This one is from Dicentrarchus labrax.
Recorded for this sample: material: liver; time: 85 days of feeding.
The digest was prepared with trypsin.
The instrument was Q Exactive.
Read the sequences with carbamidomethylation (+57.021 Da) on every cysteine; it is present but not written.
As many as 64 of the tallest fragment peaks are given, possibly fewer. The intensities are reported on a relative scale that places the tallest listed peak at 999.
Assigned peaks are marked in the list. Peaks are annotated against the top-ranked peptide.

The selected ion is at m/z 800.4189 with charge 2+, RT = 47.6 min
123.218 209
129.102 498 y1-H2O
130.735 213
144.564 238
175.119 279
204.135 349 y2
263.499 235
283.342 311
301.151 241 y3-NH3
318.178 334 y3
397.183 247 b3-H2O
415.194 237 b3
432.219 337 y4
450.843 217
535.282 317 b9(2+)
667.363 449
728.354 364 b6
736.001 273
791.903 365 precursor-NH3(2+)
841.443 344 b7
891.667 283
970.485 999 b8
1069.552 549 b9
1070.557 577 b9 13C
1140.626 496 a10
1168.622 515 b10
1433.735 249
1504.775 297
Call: REEIAEIEVVNNGK (very high, 99%)
Modified residues: none | Monoisotopic mass: 1598.8264 Da | Bonds covered: 8 of 13 | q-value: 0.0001 | Observed mass: 1598.823 Da | Residues whose order the peaks leave open: R1-E3, I4-E6, G13-K14